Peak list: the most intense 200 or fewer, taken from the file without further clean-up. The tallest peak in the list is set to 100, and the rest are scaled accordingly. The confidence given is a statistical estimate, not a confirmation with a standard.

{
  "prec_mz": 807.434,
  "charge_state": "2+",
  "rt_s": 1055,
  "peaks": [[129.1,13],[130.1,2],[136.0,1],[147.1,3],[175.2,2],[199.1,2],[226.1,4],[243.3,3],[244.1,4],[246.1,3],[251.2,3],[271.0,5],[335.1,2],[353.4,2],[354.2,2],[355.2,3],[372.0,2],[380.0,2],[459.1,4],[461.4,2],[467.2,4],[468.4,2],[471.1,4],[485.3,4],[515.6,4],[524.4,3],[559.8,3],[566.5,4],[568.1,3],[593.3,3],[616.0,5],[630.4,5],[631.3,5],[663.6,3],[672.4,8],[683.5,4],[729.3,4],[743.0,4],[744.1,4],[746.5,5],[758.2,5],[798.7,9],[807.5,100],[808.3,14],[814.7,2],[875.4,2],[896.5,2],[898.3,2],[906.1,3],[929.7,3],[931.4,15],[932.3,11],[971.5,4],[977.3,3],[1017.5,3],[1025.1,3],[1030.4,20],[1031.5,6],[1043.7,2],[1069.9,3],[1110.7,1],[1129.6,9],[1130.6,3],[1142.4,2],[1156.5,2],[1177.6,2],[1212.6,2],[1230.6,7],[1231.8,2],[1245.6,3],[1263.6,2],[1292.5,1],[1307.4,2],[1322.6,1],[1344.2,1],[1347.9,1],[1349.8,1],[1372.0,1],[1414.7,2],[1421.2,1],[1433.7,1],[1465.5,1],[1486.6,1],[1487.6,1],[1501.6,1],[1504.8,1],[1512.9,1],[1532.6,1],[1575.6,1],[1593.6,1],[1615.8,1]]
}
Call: VGNLTVVGKDGDNVAR
Reliability: 99%
Other contenders: none close
Monoisotopic mass: 1612.8533 Da | Cleavages seen: 9 of 15 | Observed mass: 1612.853 Da | Residues whose order the peaks leave open: V1-N3, G8-D10, G11-D12, N13-V14
Peaks accounted for: 175.2 y1 +R, 246.1 y2 +A, 459.1 y4 +NV, 631.3 y6 +GD, 931.4 y9 +GKD, 1030.4 y10 +V, 1129.6 y11 +V, 1230.6 y12 +T, 616.0 y12^2+, 672.4 y13^2+ +L, 271.0 b3 +VGN, 485.3 b5 +LT, 683.5 b7 +VV, 1212.6 y12-18, 467.2 b5-18, 129.1 a2, 798.7 p-18^2+, 932.3 y9 isotope, 1031.5 y10 isotope, 1130.6 y11 isotope, 1231.8 y12 isotope

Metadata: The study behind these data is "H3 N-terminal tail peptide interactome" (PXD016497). Source organism: Xenopus laevis. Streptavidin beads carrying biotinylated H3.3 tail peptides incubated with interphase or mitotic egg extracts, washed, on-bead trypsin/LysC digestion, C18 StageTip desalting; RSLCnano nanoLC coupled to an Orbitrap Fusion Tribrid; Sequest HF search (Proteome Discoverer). Recorded for this sample: material: egg extract; extract: biotinylated H3.3 N-terminal tail peptide pull-down, streptavidin beads. The proteins were cleaved with trypsin. The fragmentation method was HCD. Fragment m/z values are accurate only to about 0.5.